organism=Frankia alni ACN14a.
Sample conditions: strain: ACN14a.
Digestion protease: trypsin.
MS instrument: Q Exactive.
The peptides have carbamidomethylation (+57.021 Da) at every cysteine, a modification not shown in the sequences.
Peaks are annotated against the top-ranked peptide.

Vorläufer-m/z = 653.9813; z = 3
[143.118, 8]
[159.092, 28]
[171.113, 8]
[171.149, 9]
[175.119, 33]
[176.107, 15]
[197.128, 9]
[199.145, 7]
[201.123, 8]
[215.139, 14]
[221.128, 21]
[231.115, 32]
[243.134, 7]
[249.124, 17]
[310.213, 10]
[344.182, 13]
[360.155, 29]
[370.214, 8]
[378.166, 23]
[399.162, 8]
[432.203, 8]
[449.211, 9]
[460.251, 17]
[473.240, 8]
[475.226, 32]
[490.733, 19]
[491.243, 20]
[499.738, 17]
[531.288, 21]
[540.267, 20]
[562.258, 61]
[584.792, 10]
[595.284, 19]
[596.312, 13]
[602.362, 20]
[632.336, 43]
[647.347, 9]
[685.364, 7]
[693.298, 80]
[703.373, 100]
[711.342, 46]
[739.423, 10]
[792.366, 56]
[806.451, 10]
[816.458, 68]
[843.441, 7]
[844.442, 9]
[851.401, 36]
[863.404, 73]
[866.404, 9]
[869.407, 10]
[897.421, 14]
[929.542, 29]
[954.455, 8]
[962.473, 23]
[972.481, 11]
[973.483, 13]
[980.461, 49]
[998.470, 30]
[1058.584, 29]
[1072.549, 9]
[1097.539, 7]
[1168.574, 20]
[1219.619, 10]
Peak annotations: 175.119 [y1 +R] | 475.226 [y4 +GNE] | 562.258 [y5 +S] | 693.298 [y6 +M] | 792.366 [y7 +V] | 863.404 [y8 +A] | 432.203 [y8²⁺] | 962.473 [y9 +V] | 249.124 [b5²⁺] | 596.312 [b6 +V] | 711.342 [b7 +D] | 897.421 [b8 +W] | 449.211 [b8²⁺] | 998.470 [b9 +T] | 499.738 [b9²⁺] | 1097.539 [b10 +V] | 1168.574 [b11 +A] | 584.792 [b11²⁺] | 980.461 [b9-H2O] | 490.733 [b9-H2O²⁺] | 540.267 [b10-H2O²⁺] | 143.118 [int(VA-CO)] | 171.113 [int(VA)] | 201.123 [int(TV)] | 231.115 [int(VM)] | 159.092 [imm W]
Proposed sequence: REPGGVDWTVAVMSGNER (firm, 99%)
PTMs: none
Elemental formula: C82H130N26O28S
Monoisotopic mass: 1958.9269 Da
Cleavages seen: 11 of 17
Protein: Uncharacterized protein (FRAAL2404, Q0RN40)
Protein's organism: Frankia alni
Neutral mass: 1958.922 Da
Stretches of unproven order: R1-G5, G15-E17
Probable co-eluting peptide: VVERFPDEVFHTVINR, charge 3, m/z 653.01; its peaks: 199.145 [b2] | 602.362 [y5] | 739.423 [y6] | 843.441 [b7] | 972.481 [b8]